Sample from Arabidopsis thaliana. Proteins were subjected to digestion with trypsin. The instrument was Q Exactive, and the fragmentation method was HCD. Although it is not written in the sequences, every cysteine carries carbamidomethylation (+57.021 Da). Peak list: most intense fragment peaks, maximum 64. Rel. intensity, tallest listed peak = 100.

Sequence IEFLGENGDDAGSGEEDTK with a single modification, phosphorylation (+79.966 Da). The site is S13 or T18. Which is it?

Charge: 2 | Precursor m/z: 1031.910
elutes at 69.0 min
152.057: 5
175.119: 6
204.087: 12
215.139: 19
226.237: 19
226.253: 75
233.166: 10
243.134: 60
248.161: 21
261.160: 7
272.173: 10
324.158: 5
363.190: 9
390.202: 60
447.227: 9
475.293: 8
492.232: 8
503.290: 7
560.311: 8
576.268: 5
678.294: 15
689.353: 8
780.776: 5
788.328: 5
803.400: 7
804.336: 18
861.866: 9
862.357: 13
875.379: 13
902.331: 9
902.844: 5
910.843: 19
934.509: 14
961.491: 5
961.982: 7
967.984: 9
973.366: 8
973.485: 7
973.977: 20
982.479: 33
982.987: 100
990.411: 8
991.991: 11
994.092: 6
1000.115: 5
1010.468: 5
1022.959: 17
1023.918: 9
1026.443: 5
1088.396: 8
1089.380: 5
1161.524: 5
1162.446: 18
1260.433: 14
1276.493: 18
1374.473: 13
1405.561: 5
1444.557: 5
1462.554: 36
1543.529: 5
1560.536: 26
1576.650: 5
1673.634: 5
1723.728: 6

The site turns out to be S13: IEFLGENGDDAGS(+79.97)GEEDTK. The assignment to S13 agrees with y2 at 248.161, y3 at 363.190 and y6 at 678.294, while the assignment to T18 does not.

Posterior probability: 99%
Fragment assignments: 215.139 -> a2, 233.166 -> internal FL-CO, 243.134 -> b2, 248.161 -> y2, 261.160 -> internal FL, 363.190 -> y3, 390.202 -> b3, 447.227 -> internal EFLG, 475.293 -> a4, 492.232 -> y4, 503.290 -> b4, 560.311 -> b5, 678.294 -> y6, 689.353 -> b6, 780.776 -> y15++, 788.328 -> y16-H3PO4++, 803.400 -> b7, 804.336 -> y8-H3PO4, 861.866 -> y17-H3PO4++, 875.379 -> y9-H3PO4, 902.331 -> y8, 910.843 -> y17++, 973.366 -> y9, 990.411 -> y10-H3PO4, 1088.396 -> y10, 1161.524 -> b11, 1162.446 -> y12-H3PO4, 1260.433 -> y12, 1276.493 -> y13-H3PO4, 1374.473 -> y13, 1405.561 -> y14-H3PO4, 1462.554 -> y15-H3PO4, 1543.529 -> y15-NH3, 1560.536 -> y15, 1673.634 -> y16